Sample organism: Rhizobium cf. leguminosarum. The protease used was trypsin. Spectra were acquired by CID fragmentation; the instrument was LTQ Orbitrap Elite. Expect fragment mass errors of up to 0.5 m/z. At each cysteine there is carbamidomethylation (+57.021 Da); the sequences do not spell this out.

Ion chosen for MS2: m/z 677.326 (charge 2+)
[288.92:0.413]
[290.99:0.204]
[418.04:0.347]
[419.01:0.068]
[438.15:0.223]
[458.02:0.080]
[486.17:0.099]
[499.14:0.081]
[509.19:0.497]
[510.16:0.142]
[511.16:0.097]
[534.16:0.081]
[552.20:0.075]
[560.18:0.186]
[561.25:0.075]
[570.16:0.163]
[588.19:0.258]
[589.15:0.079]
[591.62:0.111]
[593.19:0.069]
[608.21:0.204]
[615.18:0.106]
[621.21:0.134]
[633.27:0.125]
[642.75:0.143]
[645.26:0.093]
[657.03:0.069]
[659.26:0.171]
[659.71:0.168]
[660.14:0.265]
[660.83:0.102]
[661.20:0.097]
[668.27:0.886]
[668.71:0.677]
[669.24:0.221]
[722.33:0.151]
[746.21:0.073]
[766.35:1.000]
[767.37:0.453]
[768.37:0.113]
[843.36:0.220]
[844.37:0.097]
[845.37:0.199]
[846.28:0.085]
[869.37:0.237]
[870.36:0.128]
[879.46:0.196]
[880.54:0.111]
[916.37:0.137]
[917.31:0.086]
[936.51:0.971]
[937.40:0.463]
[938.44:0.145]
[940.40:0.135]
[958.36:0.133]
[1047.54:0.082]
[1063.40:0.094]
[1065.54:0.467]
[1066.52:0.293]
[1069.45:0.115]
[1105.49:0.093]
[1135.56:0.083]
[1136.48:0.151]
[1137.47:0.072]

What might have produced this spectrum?
CGAEGLSAVAFGSK
Conf.: 0.95

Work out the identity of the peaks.
766.35  y8
936.51  y10
668.27  p-H2O^2
509.19  y5
1065.54  y11
937.40  y10+i
767.37  y8+i
288.92  b3
418.04  b4
1066.52  y11+i
588.19  b6
438.15  y4
608.21  y6
290.99  y3
845.37  b9
879.46  y9
560.18  a6
570.16  b6-H2O
1136.48  y12
510.16  y5+i
916.37  b10
880.54  y9+i
1063.40  b11
917.31  b10+i
846.28  b9+i
458.02  b5-NH3
589.15  b6+i
746.21  b8
1137.47  y12+i
419.01  b4+i

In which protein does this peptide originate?
Lactoylglutathione lyase (A4U53_06465, A0A179BF64, Rhizobium leguminosarum), residues 90 to 103 (shared; other genes: 1).

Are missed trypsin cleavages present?
None present.

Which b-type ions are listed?
b3, b4, b6, b8, b9, b10 and b11.

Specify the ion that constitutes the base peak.
The ion y8 accounts for m/z 766.35: the last 8 residues (SAVAFGSK), charge 1+.